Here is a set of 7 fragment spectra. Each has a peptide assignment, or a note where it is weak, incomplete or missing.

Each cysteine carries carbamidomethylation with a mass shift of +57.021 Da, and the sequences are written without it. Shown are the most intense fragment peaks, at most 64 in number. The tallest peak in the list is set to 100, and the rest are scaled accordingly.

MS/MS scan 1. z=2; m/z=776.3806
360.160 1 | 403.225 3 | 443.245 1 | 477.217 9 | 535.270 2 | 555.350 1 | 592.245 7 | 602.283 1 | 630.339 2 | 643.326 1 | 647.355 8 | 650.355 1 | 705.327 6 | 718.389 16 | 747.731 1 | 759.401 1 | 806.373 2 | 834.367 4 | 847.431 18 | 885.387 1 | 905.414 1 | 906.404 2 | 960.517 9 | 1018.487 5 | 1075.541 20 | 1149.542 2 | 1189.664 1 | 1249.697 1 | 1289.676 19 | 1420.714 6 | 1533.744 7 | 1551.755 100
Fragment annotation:
y3+ 403.23
y5+ 647.36
y6+ 718.39
y7+ 847.43
y8+ 960.52
y9+ 1075.54
y10+ 1289.68
y11+ 1420.71
b3+ 477.22
b4+ 592.25
b5+ 705.33
b6+ 834.37
b7+ 905.41
b8+ 1018.49
b9+ 1149.54
a6+ 806.37
precursor+ 1551.76
internal-MLD 360.16
internal-K[hydroxyisobutyryl]DL 443.25
Proposed sequence: MMK[hydroxyisobutyryl]DLEALMLDR
Estimated confidence: 90%
Also possible: -
Mods: hydroxyisobutyrylation on K3 | Calculated mass: 1550.7507 Da | Bond coverage: 9 of 11

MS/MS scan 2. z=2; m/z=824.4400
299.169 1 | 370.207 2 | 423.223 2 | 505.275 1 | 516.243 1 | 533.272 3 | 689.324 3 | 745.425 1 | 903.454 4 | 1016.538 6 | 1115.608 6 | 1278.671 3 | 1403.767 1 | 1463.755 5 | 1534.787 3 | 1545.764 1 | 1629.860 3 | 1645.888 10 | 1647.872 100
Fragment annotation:
y3+ 423.22
y5+ 689.32
y6+ 903.45
y7+ 1016.54
y8+ 1115.61
y9+ 1278.67
y11+ 1463.76
y12+ 1534.79
b3+ 299.17
b4+ 370.21
b5+ 533.27
b7+ 745.43
b5-NH3+ 516.24
a5+ 505.28
precursor+ 1647.87
Proposed sequence: IANAYVIK[hydroxyisobutyryl]EHFEK
Estimated confidence: 90%
Also possible: -
Mods: hydroxyisobutyrylation on K8 | Calculated mass: 1646.8668 Da | Bond coverage: 9 of 12

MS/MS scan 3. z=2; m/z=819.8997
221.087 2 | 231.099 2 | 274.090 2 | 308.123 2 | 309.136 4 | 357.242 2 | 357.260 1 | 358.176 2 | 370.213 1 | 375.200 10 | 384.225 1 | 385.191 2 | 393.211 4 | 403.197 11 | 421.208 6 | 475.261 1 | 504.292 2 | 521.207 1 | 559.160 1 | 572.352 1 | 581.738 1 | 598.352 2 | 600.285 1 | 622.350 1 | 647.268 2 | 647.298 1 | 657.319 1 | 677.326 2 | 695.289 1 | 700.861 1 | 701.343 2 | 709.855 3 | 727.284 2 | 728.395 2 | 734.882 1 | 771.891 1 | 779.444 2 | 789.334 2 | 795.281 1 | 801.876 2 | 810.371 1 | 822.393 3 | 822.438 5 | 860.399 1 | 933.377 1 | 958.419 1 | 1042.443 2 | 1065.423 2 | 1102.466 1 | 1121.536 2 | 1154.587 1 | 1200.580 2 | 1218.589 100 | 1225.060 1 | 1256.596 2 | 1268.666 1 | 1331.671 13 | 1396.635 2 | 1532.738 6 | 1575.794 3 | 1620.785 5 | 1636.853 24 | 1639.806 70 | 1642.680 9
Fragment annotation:
y4+ 504.29
y8+ 1121.54
y9+ 1218.59
y10+ 1331.67
y11++ 709.86
b3+ 308.12
b4+ 421.21
b6+ 647.30
y9-CH4SO+ 1154.59
y9-H2O+ 1200.58
y11-H2O++ 700.86
y11-NH3++ 701.34
b4-H2O+ 403.20
b7-H2O+ 789.33
a4+ 393.21
Proposed sequence: GYSIPECQK[Lactyl]M[Oxidation]LPK
Estimated confidence: 65%
Also possible: GYSIPECQKM[Oxidation]LPK[Lactyl] (10%)
Too few site-determining ions to place the modification firmly.

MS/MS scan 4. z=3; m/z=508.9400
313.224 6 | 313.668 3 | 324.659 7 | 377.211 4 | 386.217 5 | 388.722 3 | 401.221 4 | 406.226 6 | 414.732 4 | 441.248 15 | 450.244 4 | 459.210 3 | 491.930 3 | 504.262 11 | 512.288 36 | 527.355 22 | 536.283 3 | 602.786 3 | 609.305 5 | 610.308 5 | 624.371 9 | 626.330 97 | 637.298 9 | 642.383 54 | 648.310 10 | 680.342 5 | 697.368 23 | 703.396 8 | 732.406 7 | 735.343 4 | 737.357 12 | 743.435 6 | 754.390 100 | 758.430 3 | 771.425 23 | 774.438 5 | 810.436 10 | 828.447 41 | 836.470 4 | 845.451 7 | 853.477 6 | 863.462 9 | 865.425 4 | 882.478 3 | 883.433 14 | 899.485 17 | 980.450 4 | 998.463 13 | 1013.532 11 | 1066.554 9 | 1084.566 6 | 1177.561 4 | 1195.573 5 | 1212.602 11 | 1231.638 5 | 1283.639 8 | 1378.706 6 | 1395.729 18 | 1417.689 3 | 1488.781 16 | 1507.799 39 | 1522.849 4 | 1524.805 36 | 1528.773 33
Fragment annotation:
y3+ 441.25
y4+ 512.29
y5+ 626.33
y5++ 313.67
y6+ 697.37
y7+ 754.39
y8+ 883.43
y9+ 998.46
y10+ 1212.60
y11+ 1283.64
b3+ 313.22
b4+ 527.36
b5+ 642.38
b6+ 771.43
b6++ 386.22
b7+ 828.45
b7++ 414.73
b8+ 899.49
b8++ 450.24
b9+ 1013.53
b10+ 1084.57
b11+ 1231.64
b12+ 1378.71
y5-NH3+ 609.31
y6-NH3+ 680.34
y7-NH3+ 737.36
y8-H2O+ 865.43
y9-H2O+ 980.45
y10-NH3+ 1195.57
b5-H2O+ 624.37
b6-H2O++ 377.21
b7-H2O+ 810.44
b10-H2O+ 1066.55
a6+ 743.44
precursor+ 1524.81
internal-K[hydroxyisobutyryl]DE 459.21
Proposed sequence: KIAK[hydroxyisobutyryl]DEGANAFFK
Estimated confidence: 90%
Also possible: -
Mods: hydroxyisobutyrylation on K4 | Calculated mass: 1523.7984 Da | Bond coverage: 11 of 12

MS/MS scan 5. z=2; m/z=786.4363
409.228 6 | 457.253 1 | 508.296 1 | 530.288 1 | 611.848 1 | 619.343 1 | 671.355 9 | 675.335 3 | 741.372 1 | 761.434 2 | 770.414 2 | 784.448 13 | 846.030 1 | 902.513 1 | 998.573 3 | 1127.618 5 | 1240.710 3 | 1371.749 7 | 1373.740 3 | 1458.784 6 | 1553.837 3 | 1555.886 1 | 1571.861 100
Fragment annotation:
y3+ 409.23
y4+ 508.30
y5+ 671.36
y6+ 784.45
y7+ 998.57
y8+ 1127.62
y9+ 1240.71
y10+ 1371.75
y11+ 1458.78
y9-H2O++ 611.85
b6-H2O+ 770.41
precursor+ 1571.86
Proposed sequence: ISMLEK[hydroxyisobutyryl]IYVHPR
Estimated confidence: 90%
Also possible: -
Mods: hydroxyisobutyrylation on K6 | Calculated mass: 1570.8541 Da | Bond coverage: 9 of 11

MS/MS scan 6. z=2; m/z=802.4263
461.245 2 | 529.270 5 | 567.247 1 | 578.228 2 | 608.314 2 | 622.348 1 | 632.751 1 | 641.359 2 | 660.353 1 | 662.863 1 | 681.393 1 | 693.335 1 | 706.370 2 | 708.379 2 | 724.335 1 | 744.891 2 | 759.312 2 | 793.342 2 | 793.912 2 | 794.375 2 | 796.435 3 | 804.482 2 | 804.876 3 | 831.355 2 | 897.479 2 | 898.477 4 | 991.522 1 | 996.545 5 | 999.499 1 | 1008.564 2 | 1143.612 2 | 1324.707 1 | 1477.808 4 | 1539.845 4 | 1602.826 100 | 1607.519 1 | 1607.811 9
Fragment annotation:
y5+ 529.27
y8+ 796.44
y9+ 897.48
y10+ 996.55
y11+ 1143.61
b3+ 461.25
b4+ 608.31
b11++ 622.35
b13-H2O++ 706.37
precursor-NH3++ 793.91
Proposed sequence: M[Oxidation]K[hydroxyisobutyryl]VFVTGPLPAEGR
Estimated confidence: 35%
Also possible: -

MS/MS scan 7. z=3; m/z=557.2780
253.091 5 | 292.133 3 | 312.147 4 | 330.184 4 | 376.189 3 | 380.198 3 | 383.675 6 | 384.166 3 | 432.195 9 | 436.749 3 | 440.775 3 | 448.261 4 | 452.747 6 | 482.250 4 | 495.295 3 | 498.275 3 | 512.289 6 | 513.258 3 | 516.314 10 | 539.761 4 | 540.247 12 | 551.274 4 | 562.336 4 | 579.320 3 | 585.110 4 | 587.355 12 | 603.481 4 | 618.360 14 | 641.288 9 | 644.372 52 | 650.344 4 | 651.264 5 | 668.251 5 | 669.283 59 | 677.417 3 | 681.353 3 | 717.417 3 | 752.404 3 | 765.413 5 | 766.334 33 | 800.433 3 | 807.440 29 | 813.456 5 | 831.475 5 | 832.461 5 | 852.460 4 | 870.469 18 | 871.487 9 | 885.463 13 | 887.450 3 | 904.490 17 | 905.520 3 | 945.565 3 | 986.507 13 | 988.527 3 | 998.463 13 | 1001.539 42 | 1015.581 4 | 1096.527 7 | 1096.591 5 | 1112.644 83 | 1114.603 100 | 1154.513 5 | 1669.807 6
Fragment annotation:
y4+ 516.31
y5+ 587.36
y6+ 644.37
y7+ 807.44
y8+ 904.49
y8++ 452.75
y9+ 1001.54
b2+ 253.09
b4+ 540.25
b5+ 669.28
b6+ 766.33
b6++ 383.68
b7++ 432.20
b10+ 1154.51
y8-NH3+ 887.45
b5-H2O+ 651.26
a5+ 641.29
precursor-H2O+++ 551.27
precursor+ 1669.81
Proposed sequence: DHSK[Lactyl]EPPYGADILR
Estimated confidence: 90%
Also possible: -
Mods: lactylation on K4 | Calculated mass: 1668.8107 Da | Bond coverage: 8 of 13

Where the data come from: Organism of origin: Mus musculus. Proteins were subjected to digestion with trypsin. The peptides were measured on timsTOF Pro. Charge deconvolution was applied to those fragments whose charge was readable.